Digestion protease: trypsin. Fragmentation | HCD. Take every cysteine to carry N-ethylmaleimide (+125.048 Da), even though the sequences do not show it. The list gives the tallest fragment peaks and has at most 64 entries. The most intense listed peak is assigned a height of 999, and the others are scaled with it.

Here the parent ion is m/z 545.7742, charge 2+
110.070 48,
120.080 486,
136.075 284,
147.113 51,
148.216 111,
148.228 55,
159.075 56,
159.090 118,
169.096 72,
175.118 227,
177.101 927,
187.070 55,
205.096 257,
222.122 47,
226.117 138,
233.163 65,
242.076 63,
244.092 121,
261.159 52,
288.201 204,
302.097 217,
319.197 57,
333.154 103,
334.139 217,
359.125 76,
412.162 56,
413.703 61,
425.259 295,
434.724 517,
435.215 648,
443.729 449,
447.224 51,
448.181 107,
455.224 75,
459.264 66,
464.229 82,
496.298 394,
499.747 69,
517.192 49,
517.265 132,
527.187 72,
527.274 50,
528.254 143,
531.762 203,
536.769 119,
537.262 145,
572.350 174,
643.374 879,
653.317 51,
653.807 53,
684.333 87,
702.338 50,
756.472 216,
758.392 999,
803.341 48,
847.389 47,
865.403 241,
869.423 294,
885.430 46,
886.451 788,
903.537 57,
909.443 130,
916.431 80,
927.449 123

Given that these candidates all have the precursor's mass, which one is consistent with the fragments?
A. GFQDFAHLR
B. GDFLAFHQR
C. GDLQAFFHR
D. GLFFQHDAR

(A)
b and y ions that find a matching peak: 14 for A, 3 for B, 3 for C and 3 for D.

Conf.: very strong, 99%
Fragment ions: 110.070 is H immonium, 120.080 is F immonium, 175.118 is y1, 177.101 is a2, 205.096 is b2, 244.092 is int QD, 288.201 is y2, 333.154 is b3, 334.139 is int DFA, 425.259 is y3, 434.724 is y7-H2O 2+, 435.215 is y7-NH3 2+, 443.729 is y7 2+, 448.181 is b4, 496.298 is y4, 517.265 is y8 2+, 536.769 is parent-H2O 2+, 537.262 is parent-NH3 2+, 643.374 is y5, 758.392 is y6, 803.341 is b7, 869.423 is y7-NH3, 886.451 is y7, 916.431 is b8